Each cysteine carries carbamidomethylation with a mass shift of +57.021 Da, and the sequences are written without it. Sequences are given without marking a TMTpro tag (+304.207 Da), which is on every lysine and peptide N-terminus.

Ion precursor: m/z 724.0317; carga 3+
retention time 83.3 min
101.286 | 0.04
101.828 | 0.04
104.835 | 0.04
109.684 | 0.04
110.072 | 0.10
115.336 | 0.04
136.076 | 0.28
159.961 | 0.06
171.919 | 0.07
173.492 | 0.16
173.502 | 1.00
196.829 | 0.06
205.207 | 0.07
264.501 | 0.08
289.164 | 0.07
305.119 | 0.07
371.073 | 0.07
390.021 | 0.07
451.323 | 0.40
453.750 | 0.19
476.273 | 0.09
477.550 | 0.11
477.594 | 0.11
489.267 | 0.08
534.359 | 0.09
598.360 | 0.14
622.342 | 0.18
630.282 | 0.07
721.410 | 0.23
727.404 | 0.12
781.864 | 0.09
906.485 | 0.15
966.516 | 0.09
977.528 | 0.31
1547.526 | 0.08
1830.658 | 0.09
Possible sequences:
1. ESTVQGAYSSEEM[+15.9949]K, 99%
Modified residues: oxidation on M13; Monoisotopic mass: 2169.0757 Da; Mass error: -1.1 ppm; Matched intensity: 40%; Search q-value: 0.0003; Protein's organism: Mus musculus; Measured neutral mass: 2169.073 Da
Assigned peaks: y1 at 451.32, y2 at 598.36, y3 at 727.40, b3 at 622.34, b4 at 721.41, b6 at 906.49, b7 at 977.53, y2-CH4SO at 534.36, y6-CH4SO at 966.52, imm. Y at 136.08

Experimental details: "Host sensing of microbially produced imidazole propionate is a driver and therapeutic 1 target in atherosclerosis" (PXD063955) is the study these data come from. The analysed material came from Mus musculus. Digestion protease: trypsin. Spectra were recorded on Orbitrap Fusion using HCD fragmentation.